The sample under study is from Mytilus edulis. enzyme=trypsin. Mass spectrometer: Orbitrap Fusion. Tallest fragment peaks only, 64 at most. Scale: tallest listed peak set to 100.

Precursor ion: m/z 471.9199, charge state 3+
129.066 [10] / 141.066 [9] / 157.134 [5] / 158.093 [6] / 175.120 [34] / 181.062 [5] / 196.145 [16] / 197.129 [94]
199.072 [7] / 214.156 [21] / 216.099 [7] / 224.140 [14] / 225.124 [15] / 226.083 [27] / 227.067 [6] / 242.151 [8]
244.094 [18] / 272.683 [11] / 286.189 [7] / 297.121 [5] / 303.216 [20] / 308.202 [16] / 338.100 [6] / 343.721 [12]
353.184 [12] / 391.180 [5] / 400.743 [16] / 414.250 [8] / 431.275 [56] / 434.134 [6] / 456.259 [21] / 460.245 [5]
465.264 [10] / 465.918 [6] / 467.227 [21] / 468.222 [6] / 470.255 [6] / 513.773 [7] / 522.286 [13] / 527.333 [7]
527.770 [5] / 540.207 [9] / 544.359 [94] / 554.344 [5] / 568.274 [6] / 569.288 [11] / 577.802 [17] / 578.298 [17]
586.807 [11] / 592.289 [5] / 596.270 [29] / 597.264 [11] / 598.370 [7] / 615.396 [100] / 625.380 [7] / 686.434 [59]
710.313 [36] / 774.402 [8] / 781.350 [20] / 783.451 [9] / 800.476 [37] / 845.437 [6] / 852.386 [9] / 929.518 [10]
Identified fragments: y1 +R at 175.120 | y2 +K at 303.216 | y3 +Q at 431.275 | y4 +L at 544.359 | y4++ at 272.683 | y5 +A at 615.396 | y5++ at 308.202 | y6 +A at 686.434 | y6++ at 343.721 | y7 +N at 800.476 | y7++ at 400.743 | y8 +E at 929.518 | y8++ at 465.264 | y9++ +N at 522.286 | y10++ +E at 586.807 | b2 +QL at 242.151 | y1-NH3 at 158.093 | y2-NH3 at 286.189 | y3-NH3 at 414.250 | y4-NH3 at 527.333 | y5-NH3 at 598.370 | y7-NH3 at 783.451 | y8-H2O++ at 456.259 | y9-NH3++ at 513.773 | y10-H2O++ at 577.802 | y10-NH3++ at 578.298 | b2-H2O at 224.140 | b2-NH3 at 225.124 | b3-H2O at 353.184 | b4-H2O at 467.227 | b5-H2O at 596.270 | b6-H2O at 710.313 | b7-H2O at 781.350 | b8-H2O at 852.386 | a2 at 214.156 | prec-H2O+++ at 465.918 | EN-CO internal at 216.099 | EN-H2O internal at 226.083 | EN internal at 244.094
Sequence: QLENENAALQKR
Certainty: near certain, 99%
Monoisotopic mass: 1412.7372 Da | Mass error: +0.5 ppm | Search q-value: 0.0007 | From protein: Paramyosin (MEDL_24660, A0A8S3RM96) | Protein positions: 374-385 | Organism: Mytilus edulis | Residues the ladder does not order: Q1-L2